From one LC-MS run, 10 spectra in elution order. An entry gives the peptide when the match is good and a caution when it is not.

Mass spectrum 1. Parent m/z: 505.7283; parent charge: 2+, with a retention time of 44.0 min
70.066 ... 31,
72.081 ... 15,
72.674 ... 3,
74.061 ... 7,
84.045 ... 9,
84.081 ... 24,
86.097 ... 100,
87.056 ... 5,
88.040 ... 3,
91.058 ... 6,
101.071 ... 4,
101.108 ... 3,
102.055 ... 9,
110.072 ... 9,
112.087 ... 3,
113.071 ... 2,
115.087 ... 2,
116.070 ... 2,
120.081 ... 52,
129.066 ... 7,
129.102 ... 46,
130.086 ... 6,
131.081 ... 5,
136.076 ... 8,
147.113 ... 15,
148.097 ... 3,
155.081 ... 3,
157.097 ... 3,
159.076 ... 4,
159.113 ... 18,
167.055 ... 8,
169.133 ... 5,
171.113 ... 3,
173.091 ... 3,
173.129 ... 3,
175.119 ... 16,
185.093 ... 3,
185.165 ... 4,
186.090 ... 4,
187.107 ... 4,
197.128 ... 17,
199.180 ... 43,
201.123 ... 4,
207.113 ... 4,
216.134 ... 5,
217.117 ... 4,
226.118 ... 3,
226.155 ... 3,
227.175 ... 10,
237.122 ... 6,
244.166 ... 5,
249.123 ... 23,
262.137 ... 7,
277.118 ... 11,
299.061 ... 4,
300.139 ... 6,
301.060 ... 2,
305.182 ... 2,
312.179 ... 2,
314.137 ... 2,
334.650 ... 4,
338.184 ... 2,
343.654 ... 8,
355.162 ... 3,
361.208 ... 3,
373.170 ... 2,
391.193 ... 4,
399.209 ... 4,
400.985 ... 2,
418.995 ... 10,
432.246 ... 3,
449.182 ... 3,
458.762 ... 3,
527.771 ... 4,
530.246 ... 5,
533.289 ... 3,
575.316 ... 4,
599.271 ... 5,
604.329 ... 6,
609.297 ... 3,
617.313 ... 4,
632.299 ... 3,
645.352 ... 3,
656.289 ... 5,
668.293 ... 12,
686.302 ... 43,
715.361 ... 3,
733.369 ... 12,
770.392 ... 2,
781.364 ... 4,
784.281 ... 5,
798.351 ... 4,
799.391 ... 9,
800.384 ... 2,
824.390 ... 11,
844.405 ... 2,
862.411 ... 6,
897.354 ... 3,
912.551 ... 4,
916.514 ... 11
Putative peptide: ILSS[Phospho]MSHR
Match confidence: near certain
Modifications: phosphorylation on S4
Mass error: +0.4 ppm
Share of listed intensity explained: 32%
Cleavages seen: 6 of 7
Matched peaks: 175.119 = y1 | 312.179 = y2 | 399.209 = y3 | 530.246 = y4 | 784.281 = y6 | 897.354 = y7 | 449.182 = y7(2+) | 227.175 = b2 | 599.271 = y5-H3PO4 | 300.139 = y5-H3PO4(2+) | 686.302 = y6-H3PO4 | 343.654 = y6-H3PO4(2+) | 799.391 = y7-H3PO4 | 199.180 = a2 | 86.097 = imm. L/I | 110.072 = imm. H | 112.087 = imm. R-NH3

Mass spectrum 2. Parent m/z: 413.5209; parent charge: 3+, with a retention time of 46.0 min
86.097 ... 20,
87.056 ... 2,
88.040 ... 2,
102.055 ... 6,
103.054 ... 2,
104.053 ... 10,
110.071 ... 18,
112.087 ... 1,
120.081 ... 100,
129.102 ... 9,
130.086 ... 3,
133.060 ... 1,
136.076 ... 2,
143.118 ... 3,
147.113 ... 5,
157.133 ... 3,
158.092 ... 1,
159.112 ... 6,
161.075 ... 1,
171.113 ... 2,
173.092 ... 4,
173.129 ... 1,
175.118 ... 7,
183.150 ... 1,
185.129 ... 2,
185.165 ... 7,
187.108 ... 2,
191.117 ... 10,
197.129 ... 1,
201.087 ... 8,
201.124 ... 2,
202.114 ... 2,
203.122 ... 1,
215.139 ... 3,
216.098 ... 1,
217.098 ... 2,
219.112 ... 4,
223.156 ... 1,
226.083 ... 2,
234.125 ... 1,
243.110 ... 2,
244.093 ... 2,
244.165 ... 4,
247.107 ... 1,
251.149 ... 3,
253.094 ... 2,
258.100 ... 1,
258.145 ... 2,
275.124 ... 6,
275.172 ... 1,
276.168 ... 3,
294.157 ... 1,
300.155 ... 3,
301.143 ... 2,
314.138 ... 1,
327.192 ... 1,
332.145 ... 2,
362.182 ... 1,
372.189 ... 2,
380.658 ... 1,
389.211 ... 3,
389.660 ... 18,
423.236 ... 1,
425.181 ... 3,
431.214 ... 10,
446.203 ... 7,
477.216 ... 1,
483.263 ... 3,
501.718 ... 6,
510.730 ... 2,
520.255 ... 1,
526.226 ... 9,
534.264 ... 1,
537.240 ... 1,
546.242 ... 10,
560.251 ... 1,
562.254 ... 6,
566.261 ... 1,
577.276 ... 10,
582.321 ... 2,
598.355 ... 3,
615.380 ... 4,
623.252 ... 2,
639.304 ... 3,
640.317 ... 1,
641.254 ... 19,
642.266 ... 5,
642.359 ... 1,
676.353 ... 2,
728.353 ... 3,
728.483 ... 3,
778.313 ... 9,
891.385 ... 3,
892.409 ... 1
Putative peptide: FAELHDTSM[Dioxidation]R
Match confidence: very likely
Modifications: dioxidation on M9
Mass error: +0.9 ppm
Share of listed intensity explained: 61%
Cleavages seen: 8 of 9
Matched peaks: 175.118 = y1 | 425.181 = y3 | 526.226 = y4 | 641.254 = y5 | 778.313 = y6 | 389.660 = y6(2+) | 446.203 = y7(2+) | 546.242 = y9(2+) | 219.112 = b2 | 158.092 = y1-NH3 | 380.658 = y6-H2O(2+) | 501.718 = y8-H2O(2+) | 537.240 = y9-H2O(2+) | 191.117 = a2 | 173.092 = AE-CO internal | 201.087 = AE internal | 223.156 = LH-CO internal | 251.149 = LH internal | 253.094 = HD internal | 86.097 = imm. L/I | 88.040 = imm. D | 102.055 = imm. E | 104.053 = imm. M | 110.071 = imm. H | 112.087 = imm. R-NH3 | 120.081 = imm. F

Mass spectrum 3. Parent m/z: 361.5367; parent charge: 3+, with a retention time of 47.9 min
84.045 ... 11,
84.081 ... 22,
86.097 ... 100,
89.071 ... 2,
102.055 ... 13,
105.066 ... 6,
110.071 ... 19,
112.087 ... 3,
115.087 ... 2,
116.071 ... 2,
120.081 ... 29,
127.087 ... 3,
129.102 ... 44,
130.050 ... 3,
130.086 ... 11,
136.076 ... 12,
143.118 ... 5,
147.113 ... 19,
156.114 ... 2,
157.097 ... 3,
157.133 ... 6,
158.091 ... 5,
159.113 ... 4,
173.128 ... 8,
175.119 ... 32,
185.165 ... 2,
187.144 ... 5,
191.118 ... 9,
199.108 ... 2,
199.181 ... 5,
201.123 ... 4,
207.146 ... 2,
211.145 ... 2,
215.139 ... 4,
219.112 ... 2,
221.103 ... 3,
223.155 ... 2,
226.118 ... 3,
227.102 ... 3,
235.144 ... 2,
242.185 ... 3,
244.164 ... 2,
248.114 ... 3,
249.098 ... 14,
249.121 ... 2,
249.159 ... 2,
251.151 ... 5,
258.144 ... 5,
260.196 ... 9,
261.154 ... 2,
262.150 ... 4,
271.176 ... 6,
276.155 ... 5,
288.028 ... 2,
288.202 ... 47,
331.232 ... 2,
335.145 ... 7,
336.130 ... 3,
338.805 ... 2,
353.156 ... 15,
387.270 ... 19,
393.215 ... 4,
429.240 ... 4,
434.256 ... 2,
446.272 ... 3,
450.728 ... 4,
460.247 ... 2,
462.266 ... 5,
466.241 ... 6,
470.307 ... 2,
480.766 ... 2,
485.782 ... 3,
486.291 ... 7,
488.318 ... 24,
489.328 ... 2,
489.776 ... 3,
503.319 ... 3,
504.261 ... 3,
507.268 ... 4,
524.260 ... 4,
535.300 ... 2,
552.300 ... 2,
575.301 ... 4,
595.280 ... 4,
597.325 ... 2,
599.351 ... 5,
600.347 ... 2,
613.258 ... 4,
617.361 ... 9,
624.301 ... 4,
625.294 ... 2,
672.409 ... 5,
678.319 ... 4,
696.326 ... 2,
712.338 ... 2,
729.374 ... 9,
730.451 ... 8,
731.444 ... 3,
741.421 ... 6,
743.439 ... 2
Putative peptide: SQHLETVIR
Match confidence: near certain
Modifications: none
Mass error: +0.2 ppm
Share of listed intensity explained: 49%
Cleavages seen: 7 of 8
Matched peaks: 175.119 = y1 | 288.202 = y2 | 387.270 = y3 | 488.318 = y4 | 617.361 = y5 | 730.451 = y6 | 434.256 = y7(2+) | 353.156 = b3 | 466.241 = b4 | 595.280 = b5 | 696.326 = b6 | 158.091 = y1-NH3 | 271.176 = y2-NH3 | 470.307 = y4-H2O | 599.351 = y5-H2O | 489.776 = y8-NH3(2+) | 335.145 = b3-H2O | 336.130 = b3-NH3 | 678.319 = b6-H2O | 173.128 = TV-CO internal | 201.123 = TV internal | 223.155 = HL-CO internal | 251.151 = HL internal | 84.045 = imm. E-H2O | 86.097 = imm. L/I | 102.055 = imm. E | 110.071 = imm. H | 112.087 = imm. R-NH3

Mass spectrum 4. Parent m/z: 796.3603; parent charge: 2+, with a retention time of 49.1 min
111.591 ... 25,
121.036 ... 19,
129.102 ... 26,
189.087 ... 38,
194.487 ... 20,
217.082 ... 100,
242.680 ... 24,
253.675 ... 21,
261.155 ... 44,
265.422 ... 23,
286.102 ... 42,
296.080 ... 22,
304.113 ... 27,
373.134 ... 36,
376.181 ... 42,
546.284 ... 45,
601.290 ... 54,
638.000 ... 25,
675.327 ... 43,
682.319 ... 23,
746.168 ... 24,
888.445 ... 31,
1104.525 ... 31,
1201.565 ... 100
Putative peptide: SESSPSENVEAVN[Deamidated]NK
Match confidence: very likely
Modifications: deamidation on N13
Mass error: +3.2 ppm
Share of listed intensity explained: 74%
Cleavages seen: 9 of 14
Matched peaks: 261.155 = y2 | 376.181 = y3 | 546.284 = y5 | 675.327 = y6 | 888.445 = y8 | 1104.525 = y10 | 1201.565 = y11 | 601.290 = y11(2+) | 217.082 = b2 | 304.113 = b3 | 129.102 = y1-H2O | 286.102 = b3-H2O | 373.134 = b4-H2O | 189.087 = a2

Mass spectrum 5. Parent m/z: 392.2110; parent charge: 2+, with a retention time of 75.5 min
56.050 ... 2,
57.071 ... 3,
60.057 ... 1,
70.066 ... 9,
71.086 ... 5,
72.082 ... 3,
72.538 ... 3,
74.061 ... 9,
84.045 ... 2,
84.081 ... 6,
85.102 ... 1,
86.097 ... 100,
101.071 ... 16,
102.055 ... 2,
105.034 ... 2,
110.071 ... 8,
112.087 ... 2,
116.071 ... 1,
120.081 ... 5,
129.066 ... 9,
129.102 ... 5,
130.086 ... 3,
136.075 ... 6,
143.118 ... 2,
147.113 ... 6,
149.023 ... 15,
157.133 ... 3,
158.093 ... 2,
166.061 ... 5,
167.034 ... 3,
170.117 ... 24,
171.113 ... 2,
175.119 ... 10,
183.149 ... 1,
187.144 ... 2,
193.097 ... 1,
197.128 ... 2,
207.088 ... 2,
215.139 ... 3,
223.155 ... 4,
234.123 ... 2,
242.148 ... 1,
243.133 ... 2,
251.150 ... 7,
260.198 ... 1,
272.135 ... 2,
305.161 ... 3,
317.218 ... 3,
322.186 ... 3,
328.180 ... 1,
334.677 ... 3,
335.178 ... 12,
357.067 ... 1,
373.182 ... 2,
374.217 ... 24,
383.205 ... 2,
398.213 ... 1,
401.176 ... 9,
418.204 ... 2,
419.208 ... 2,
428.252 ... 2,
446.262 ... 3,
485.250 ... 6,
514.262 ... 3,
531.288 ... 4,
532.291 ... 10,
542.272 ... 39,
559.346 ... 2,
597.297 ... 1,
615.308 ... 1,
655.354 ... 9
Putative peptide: GALGYFR
Match confidence: very likely
Modifications: none
Mass error: -0.1 ppm
Share of listed intensity explained: 48%
Cleavages seen: 5 of 6
Matched peaks: 175.119 = y1 | 322.186 = y2 | 485.250 = y3 | 542.272 = y4 | 655.354 = y5 | 328.180 = y5(2+) | 129.066 = b2 | 242.148 = b3 | 158.093 = y1-NH3 | 305.161 = y2-NH3 | 101.071 = a2 | 383.205 = parent-H2O(2+) | 143.118 = LG-CO internal | 171.113 = LG internal | 86.097 = imm. L/I | 112.087 = imm. R-NH3 | 120.081 = imm. F | 136.075 = imm. Y

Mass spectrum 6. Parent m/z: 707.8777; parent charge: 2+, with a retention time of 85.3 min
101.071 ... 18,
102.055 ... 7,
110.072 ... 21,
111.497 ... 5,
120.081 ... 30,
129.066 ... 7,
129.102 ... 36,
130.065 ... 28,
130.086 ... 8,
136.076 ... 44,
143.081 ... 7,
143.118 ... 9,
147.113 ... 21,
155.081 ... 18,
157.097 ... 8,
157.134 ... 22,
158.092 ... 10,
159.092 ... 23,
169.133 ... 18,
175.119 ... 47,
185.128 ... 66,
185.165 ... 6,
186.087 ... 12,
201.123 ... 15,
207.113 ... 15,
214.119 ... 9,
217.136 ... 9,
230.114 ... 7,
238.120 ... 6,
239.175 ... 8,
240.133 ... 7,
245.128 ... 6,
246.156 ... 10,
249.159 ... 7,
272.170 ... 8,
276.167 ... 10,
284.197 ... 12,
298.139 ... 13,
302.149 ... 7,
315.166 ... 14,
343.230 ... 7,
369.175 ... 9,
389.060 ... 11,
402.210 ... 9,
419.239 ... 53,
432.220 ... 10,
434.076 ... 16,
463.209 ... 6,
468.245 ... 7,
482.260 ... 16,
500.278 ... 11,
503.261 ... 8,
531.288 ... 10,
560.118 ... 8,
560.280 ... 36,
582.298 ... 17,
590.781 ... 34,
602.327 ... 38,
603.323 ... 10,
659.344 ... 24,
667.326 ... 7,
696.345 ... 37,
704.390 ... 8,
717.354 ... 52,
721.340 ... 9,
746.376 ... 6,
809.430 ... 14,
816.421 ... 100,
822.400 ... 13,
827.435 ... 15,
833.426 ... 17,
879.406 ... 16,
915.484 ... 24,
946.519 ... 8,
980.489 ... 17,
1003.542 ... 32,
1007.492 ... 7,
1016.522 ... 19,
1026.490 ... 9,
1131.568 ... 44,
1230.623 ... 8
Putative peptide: IAVDTVVN[Deamidated]AVGAER
Match confidence: near certain
Modifications: deamidation on N8
Mass error: -3.9 ppm
Share of listed intensity explained: 33%
Cleavages seen: 9 of 13
Matched peaks: 175.119 = y1 | 432.220 = y4 | 531.288 = y5 | 602.327 = y6 | 717.354 = y7 | 816.421 = y8 | 915.484 = y9 | 1131.568 = y11 | 1230.623 = y12 | 185.128 = b2 | 284.197 = b3 | 500.278 = b5 | 158.092 = y1-NH3 | 482.260 = b5-H2O | 157.134 = a2 | 102.055 = imm. E

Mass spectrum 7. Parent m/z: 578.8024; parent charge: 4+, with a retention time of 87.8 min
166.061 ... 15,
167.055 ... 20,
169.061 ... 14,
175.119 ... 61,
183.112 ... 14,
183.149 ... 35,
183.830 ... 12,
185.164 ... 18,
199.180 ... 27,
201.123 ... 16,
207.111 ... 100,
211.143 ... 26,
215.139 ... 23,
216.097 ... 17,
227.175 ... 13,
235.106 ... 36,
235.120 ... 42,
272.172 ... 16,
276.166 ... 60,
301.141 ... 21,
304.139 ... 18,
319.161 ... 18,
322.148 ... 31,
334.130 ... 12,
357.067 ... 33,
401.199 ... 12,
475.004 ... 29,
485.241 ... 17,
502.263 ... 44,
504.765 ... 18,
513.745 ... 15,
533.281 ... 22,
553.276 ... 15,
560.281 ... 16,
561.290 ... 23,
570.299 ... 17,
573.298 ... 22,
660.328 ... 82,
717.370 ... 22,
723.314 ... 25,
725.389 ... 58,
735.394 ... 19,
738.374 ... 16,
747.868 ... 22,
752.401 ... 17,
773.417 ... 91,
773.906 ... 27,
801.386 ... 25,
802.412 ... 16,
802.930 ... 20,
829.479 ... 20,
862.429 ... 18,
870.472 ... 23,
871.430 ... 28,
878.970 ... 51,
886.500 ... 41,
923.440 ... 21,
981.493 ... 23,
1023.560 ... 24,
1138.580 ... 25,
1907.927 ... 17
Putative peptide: YASPHPILASHN[Deamidated]HILSAPETR
Match confidence: near certain
Modifications: deamidation on N12
Mass error: +4.1 ppm
Share of listed intensity explained: 56%
Cleavages seen: 13 of 20
Matched peaks: 175.119 = y1 | 276.166 = y2 | 502.263 = y4 | 573.298 = y5 | 660.328 = y6 | 773.417 = y7 | 886.500 = y8 | 1023.560 = y9 | 1138.580 = y10 | 717.370 = y13(2+) | 773.906 = y14(2+) | 878.970 = y16(2+) | 235.106 = b2 | 485.241 = y4-NH3 | 561.290 = y10-NH3(2+) | 207.111 = a2 | 183.112 = LS-H2O internal | 183.149 = PI-CO internal | 199.180 = IL-CO internal | 201.123 = LS internal | 211.143 = PI internal | 227.175 = IL internal | 235.120 = PH internal | 304.139 = SPH-H2O internal | 322.148 = SPH internal

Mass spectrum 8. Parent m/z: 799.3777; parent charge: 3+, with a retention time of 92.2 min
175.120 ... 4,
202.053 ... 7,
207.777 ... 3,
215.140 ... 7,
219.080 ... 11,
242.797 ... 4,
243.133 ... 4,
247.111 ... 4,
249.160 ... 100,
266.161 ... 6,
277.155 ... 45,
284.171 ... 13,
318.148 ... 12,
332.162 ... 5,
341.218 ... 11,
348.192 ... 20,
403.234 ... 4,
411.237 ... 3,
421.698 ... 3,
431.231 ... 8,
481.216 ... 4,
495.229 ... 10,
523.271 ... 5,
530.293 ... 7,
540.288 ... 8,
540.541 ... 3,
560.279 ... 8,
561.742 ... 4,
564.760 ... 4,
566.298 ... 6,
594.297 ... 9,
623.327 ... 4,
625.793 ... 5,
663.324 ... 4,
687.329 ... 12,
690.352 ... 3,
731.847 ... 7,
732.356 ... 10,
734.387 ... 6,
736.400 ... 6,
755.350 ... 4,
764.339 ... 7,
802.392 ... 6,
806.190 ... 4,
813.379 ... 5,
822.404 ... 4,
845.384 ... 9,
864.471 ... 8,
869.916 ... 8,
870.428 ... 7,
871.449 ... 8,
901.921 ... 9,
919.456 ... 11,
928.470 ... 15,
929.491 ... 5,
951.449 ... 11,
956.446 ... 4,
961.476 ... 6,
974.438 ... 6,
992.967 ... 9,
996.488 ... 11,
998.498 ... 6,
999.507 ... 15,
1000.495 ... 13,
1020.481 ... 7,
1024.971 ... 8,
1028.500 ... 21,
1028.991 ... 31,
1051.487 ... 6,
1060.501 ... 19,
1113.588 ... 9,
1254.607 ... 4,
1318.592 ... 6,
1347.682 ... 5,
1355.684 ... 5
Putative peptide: YLAM[Oxidation]VLYHAGDMAGAIM[Dioxidation]QQHK
Match confidence: toss-up
Alternative assignments: YLAM[Oxidation]VLYHAGDM[Dioxidation]AGAIMQQHK - long shot
Localization is not certain.
Matched peaks (top candidate): 284.171 = y2 | 540.288 = y4 | 1318.592 = y12 | 845.384 = y15(2+) | 901.921 = y16(2+) | 951.449 = y17(2+) | 1024.971 = y18(2+) | 1060.501 = y19(2+) | 277.155 = b2 | 348.192 = b3 | 495.229 = b4 | 594.297 = b5 | 870.428 = b7 | 625.793 = b11(2+) | 755.350 = b14(2+) | 992.967 = b18(2+) | 266.161 = y2-H2O | 523.271 = y4-NH3 | 1051.487 = y19-H2O(2+) | 431.231 = b4-CH4SO | 249.160 = a2 | 566.298 = a5 | 219.080 = AM[Oxidation] internal | 247.111 = M[Oxidation]V internal | 318.148 = AM[Oxidation]V internal | 332.162 = LAM[Oxidation] internal

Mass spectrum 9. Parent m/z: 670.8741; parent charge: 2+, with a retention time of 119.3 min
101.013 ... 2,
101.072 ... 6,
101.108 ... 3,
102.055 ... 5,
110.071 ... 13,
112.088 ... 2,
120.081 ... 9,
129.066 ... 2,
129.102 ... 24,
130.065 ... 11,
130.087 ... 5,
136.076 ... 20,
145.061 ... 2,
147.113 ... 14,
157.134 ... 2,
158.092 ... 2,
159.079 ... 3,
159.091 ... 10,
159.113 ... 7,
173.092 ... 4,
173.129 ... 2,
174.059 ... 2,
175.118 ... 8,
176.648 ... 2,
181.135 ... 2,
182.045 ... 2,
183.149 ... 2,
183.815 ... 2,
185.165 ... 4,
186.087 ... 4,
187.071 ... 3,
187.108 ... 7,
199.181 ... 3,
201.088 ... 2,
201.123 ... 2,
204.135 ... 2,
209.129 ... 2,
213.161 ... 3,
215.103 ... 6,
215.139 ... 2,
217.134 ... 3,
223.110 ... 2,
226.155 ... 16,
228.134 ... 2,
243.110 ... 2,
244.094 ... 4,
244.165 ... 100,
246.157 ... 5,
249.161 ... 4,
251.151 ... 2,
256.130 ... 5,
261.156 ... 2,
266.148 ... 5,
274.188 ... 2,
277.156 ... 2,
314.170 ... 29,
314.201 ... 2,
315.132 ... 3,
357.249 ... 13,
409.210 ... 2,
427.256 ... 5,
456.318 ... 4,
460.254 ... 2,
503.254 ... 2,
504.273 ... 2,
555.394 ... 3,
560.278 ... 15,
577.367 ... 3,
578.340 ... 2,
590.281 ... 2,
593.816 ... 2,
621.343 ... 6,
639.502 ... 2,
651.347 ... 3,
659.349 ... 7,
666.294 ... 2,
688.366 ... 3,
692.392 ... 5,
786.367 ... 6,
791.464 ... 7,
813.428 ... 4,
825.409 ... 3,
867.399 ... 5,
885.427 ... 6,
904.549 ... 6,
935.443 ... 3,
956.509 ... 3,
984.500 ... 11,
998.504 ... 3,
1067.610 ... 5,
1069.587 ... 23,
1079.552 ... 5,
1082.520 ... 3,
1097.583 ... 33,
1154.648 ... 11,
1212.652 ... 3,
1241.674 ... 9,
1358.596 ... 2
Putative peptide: VSSYLVDVVLPK, carrying a sodium ion in place of a proton (+21.982 Da) at an undetermined site
Match confidence: very likely
Matched peaks: 147.113 = y1 | 244.165 = y2 | 357.249 = y3 | 456.318 = y4 | 692.392 = y6 | 791.464 = y7 | 904.549 = y8 | 1067.610 = y9 | 1154.648 = y10 | 1241.674 = y11 | 621.343 = y11(2+) | 187.108 = b2 | 786.367 = b7 | 885.427 = b8 | 984.500 = b9 | 1097.583 = b10 | 129.102 = y1-H2O | 130.087 = y1-NH3 | 226.155 = y2-H2O | 256.130 = b3-H2O | 159.113 = a2 | 956.509 = a9 | 1069.587 = a10 | 185.165 = LV-CO internal | 213.161 = LV internal | 249.161 = YL-CO internal | 277.156 = YL internal | 101.108 = imm. K | 136.076 = imm. Y

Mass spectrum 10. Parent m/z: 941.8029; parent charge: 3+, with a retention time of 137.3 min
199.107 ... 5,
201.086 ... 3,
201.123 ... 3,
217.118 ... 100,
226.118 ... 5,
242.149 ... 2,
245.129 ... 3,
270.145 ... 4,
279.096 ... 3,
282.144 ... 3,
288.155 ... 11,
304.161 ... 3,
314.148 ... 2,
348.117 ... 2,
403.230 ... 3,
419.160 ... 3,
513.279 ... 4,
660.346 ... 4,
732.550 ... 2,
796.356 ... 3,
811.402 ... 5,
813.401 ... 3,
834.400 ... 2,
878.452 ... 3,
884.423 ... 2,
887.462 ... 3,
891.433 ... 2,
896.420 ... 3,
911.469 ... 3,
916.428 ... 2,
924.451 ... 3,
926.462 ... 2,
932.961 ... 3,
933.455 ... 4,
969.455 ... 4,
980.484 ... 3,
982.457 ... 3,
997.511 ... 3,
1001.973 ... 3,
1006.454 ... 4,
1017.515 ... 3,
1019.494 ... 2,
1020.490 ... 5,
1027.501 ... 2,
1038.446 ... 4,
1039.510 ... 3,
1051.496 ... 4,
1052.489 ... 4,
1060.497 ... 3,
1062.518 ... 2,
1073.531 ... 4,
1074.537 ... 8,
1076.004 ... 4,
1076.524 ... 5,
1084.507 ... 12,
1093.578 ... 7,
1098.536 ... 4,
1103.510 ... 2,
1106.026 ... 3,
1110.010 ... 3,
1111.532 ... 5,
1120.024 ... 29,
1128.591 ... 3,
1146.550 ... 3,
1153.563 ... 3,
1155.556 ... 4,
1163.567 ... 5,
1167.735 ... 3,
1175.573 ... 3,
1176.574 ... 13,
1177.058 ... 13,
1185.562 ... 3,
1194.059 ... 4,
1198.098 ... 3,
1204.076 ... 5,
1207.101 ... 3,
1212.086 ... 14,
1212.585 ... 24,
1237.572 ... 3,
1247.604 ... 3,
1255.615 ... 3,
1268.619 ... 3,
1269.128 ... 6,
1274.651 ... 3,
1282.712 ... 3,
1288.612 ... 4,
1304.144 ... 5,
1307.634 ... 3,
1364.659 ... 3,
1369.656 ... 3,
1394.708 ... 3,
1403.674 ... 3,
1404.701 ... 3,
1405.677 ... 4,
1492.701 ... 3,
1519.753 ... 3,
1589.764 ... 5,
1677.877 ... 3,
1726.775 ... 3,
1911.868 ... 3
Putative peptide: AKGNAAFSSGDFTTAINHFTEAIALAPT
Match confidence: very likely
Modifications: none
Mass error: -0.2 ppm
Share of listed intensity explained: 48%
Cleavages seen: 11 of 27
Matched peaks: 217.118 = y2 | 288.155 = y3 | 513.279 = b6 | 660.346 = b7 | 891.433 = b10 | 1006.454 = b11 | 969.455 = b19(2+) | 1084.507 = b21(2+) | 1120.024 = b22(2+) | 1176.574 = b23(2+) | 1212.086 = b24(2+) | 1268.619 = b25(2+) | 1304.144 = b26(2+) | 199.107 = y2-H2O | 270.145 = y3-H2O | 1073.531 = y21-H2O(2+) | 201.086 = EA internal | 314.148 = GNAA internal | 1212.585 = b24(2+) M+1 | 1269.128 = b25(2+) M+1

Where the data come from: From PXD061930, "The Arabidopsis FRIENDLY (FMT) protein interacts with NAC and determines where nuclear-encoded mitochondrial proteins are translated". The sample derives from Arabidopsis thaliana. Sample details: material: seedlings; time: 8 days growth, 6 h biotin labelling; medium: liquid medium; extract: streptavidin-purified biotinylated proteins, on-bead trypsin digest. The protease used was trypsin. MS instrument: Q Exactive Plus.